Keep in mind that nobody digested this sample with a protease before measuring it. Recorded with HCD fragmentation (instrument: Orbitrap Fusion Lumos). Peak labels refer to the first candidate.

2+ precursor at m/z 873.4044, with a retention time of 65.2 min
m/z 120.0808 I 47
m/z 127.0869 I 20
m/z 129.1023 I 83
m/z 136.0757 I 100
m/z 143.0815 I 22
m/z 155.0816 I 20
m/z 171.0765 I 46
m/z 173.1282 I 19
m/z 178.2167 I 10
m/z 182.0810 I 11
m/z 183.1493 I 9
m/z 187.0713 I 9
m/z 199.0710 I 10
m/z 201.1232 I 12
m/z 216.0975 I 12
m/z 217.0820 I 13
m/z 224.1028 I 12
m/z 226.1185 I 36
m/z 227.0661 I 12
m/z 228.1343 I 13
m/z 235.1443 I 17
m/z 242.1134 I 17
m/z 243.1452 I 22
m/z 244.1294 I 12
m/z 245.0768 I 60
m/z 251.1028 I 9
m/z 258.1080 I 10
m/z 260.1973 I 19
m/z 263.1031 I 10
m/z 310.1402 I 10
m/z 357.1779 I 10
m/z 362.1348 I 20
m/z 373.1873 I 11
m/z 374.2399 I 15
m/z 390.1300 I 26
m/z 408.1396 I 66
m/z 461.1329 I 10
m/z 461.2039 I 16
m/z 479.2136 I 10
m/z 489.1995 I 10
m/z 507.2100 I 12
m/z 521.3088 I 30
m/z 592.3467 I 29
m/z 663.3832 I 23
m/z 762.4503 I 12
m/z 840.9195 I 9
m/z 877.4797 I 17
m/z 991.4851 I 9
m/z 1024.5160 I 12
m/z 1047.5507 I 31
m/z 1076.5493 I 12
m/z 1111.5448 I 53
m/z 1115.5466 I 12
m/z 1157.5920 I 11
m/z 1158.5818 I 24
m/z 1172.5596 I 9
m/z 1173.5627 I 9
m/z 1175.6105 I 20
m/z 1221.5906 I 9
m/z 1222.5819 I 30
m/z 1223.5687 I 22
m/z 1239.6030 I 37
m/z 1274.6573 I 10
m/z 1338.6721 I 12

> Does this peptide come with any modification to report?
Yes (oxidation on M7).

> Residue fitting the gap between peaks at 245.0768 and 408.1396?
The step is 163.0628; tyrosine (Y) has residue mass 163.0633 and matches it.

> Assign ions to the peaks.
* 260.20 = y2 +KI
* 374.24 = y3 +N
* 521.31 = y4 +F
* 592.35 = y5 +A
* 663.38 = y6 +A
* 762.45 = y7 +V
* 877.48 = y8 +D
* 1024.52 = y9 +M[Oxidation]
* 1111.54 = y10 +S
* 1239.60 = y11 +Q
* 1338.67 = y12 +V
* 245.08 = b2 +ED
* 408.14 = b3 +Y
* 507.21 = b4 +V
* 1047.55 = y10-64
* 1175.61 = y11-64
* 1221.59 = y11-18
* 1222.58 = y11-17
* 227.07 = b2-18
* 390.13 = b3-18
* 489.20 = b4-18
* 217.08 = a2
* 479.21 = a4
* 143.08 = internal AA
* 216.10 = internal QS
* 228.13 = internal VQ
* 243.15 = internal NK
* 357.18 = internal DVAA
* 120.08 = immonium F
* 136.08 = immonium Y

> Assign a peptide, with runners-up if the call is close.
EDYVQSM[Oxidation]DVAAFNKI (near certain)